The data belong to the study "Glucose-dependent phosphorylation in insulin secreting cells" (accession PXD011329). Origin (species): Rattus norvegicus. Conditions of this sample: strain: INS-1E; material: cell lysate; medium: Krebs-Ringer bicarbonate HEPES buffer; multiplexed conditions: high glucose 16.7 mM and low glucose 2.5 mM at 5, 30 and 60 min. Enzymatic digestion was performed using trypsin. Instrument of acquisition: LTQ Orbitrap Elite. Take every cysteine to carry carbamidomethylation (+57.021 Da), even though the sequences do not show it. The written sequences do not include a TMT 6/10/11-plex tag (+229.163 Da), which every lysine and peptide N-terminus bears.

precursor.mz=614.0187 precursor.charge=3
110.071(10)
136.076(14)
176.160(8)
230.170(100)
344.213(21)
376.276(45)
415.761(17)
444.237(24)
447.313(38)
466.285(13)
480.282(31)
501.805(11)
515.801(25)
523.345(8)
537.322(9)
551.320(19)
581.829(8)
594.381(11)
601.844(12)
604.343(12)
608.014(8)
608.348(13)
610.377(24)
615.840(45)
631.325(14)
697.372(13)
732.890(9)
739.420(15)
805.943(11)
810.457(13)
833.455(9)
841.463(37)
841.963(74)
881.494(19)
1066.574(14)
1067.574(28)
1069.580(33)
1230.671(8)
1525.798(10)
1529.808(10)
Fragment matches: 376.276 -> y(1), 447.313 -> y(2), 610.377 -> y(3), 739.420 -> y(4), 810.457 -> y(5), 881.494 -> y(6), 344.213 -> b(1), 415.761 -> b(3)²⁺, 480.282 -> b(4)²⁺, 515.801 -> b(5)²⁺, 551.320 -> b(6)²⁺, 1230.671 -> b(7), 615.840 -> b(7)²⁺, 697.372 -> b(8)²⁺, 732.890 -> b(9)²⁺, 608.014 -> precursor-H2O³⁺, 608.348 -> precursor-NH3³⁺, 136.076 -> Y immonium, 230.170 -> whole tag
ID: NKEEAAEYAK 99%
Formula: C73[13C]12H137N16[15N]3O25
Monoisotopic mass: 1839.0347 Da
Error: -0.2 ppm
Intensity explained: 56%
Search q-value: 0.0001
Measured neutral mass: 1839.034 Da
Residues the ladder does not order: K2-E3